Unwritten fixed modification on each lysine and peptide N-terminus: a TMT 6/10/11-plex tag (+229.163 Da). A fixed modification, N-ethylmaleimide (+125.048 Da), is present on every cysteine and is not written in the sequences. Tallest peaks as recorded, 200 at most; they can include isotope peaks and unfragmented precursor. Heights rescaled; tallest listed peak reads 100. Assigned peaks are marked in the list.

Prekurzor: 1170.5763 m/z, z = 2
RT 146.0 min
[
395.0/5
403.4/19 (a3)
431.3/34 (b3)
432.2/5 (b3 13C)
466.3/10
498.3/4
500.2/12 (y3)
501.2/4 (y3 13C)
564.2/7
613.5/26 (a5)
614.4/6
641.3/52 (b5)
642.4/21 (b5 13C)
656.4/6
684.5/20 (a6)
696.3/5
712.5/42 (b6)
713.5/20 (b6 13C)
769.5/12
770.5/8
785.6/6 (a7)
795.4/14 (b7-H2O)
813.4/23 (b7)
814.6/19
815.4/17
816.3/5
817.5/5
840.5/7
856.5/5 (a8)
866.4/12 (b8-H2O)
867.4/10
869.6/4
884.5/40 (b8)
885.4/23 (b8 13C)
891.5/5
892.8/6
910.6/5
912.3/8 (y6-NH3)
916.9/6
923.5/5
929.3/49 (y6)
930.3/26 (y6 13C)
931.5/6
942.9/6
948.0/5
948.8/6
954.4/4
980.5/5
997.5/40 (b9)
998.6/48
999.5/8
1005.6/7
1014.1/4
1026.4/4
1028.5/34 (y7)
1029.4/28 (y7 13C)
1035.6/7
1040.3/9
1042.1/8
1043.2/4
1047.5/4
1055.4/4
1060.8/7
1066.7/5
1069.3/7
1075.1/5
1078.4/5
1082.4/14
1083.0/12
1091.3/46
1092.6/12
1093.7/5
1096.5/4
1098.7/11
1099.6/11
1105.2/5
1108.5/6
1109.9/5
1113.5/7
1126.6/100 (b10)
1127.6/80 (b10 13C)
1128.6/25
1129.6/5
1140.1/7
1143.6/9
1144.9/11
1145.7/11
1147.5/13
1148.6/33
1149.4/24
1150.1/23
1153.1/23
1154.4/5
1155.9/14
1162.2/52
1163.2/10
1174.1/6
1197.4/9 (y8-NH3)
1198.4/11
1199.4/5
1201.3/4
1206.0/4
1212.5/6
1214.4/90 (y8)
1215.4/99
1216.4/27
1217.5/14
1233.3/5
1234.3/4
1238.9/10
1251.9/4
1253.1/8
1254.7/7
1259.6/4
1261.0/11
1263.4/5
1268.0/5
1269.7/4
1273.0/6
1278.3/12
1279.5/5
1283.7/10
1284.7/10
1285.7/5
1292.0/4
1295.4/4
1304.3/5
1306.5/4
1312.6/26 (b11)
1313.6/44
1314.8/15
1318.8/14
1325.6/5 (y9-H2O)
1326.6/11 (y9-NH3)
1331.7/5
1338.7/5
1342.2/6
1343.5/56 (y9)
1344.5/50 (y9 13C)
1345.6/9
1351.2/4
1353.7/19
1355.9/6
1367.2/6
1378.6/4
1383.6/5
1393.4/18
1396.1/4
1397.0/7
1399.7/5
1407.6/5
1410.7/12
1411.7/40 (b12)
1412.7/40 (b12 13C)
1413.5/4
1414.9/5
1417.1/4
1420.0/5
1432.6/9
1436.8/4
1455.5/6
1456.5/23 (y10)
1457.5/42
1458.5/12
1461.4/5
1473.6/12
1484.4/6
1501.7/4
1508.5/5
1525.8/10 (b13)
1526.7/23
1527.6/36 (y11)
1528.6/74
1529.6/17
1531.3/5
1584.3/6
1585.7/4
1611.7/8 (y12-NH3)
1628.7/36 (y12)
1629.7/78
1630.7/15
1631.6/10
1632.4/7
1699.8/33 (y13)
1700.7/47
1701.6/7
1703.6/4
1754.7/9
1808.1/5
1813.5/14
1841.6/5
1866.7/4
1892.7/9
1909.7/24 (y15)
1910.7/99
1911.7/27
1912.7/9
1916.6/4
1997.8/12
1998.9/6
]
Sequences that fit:
1. GGSPLATALEWVNCSCPR: 0.99
Mods: only the fixed ones
Monoisotopic mass: 2339.1241 Da
Precursor error: +5.9 ppm
Explained intensity: 40%
Cleavages seen: 11 of 17
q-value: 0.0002
Protein: Probable leucine--tRNA ligase, mitochondrial (Lars2, Q8VDC0)
Residues whose order the peaks leave open: G1-S3, P4-L5, C14-S15, C16-R18

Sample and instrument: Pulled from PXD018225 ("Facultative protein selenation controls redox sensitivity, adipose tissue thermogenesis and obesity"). The sample under study is from Mus musculus. Protein digestion was performed with trypsin. Instrument and fragmentation method: LTQ Orbitrap Velos, CID. Fragments were measured at unit resolution, so match them within 0.5 m/z.